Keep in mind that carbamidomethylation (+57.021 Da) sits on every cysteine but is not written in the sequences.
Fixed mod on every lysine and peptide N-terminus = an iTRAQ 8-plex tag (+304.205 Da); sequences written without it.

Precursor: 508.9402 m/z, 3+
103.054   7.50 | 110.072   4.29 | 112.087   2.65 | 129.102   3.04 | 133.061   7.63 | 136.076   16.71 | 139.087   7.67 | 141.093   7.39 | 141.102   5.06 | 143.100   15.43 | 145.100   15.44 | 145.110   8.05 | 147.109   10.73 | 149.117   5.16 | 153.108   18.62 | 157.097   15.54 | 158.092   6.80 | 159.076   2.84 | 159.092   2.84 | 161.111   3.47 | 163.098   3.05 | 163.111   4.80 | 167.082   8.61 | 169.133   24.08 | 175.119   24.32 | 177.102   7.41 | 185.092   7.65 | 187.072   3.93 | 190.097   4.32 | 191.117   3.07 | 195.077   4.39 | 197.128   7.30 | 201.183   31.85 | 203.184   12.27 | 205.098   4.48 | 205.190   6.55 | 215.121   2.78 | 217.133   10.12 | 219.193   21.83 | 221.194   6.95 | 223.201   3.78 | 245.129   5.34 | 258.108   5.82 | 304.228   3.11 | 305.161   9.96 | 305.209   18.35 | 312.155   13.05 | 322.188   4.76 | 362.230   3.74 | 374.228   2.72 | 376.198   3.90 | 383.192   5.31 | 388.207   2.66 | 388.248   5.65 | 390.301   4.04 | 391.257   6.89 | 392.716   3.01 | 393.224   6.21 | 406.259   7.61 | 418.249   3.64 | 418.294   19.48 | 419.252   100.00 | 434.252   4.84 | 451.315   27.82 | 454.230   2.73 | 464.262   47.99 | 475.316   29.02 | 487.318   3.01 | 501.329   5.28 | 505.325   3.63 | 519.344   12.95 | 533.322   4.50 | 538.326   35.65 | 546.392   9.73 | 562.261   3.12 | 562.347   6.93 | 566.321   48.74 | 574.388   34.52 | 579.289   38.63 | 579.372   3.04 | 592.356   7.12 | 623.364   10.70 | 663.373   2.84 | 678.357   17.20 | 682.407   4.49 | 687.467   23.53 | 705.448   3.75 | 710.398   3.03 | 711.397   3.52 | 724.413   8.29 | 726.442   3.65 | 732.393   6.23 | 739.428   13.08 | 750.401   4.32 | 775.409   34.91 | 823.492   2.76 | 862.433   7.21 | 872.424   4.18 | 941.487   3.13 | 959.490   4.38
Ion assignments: 175.119 is y1, 322.188 is y2, 393.224 is y3, 464.262 is y4, 579.289 is y5, 678.357 is y6, 775.409 is y7, 388.207 is y7(2+), 862.433 is y8, 959.490 is y9, 419.252 is b1, 566.321 is b2, 663.373 is b3, 750.401 is b4, 158.092 is y1-NH3, 305.161 is y2-NH3, 376.198 is y3-NH3, 562.261 is y5-NH3, 941.487 is y9-H2O, 732.393 is b4-H2O, 391.257 is a1, 538.326 is a2, 258.108 is int. DAA, 312.155 is int. PVD, 383.192 is int. PVDA, 454.230 is int. PVDAA, 112.087 is Imm-R-NH3, 305.209 is intact tag
Call: NFPSPVDAAFR
P(correct): 0.99
Modified residues: only the fixed ones; Molecular formula: C63[13C]7H105N18[15N]O19; Precursor mass error: -3.4 ppm; Matched intensity: 43%; Bond coverage: 10 of 10; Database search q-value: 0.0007; Protein: Hemopexin (HPX, P02790); Species: Homo sapiens; Observed mass: 1523.799 Da; Stretches of unproven order: none

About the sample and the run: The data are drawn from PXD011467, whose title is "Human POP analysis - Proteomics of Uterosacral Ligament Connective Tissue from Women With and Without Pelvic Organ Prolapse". Material from Homo sapiens was analysed. The sample: material: uterosacral ligament connective tissue. Proteins were subjected to digestion with trypsin. Measurements were performed with Q Exactive as the instrument.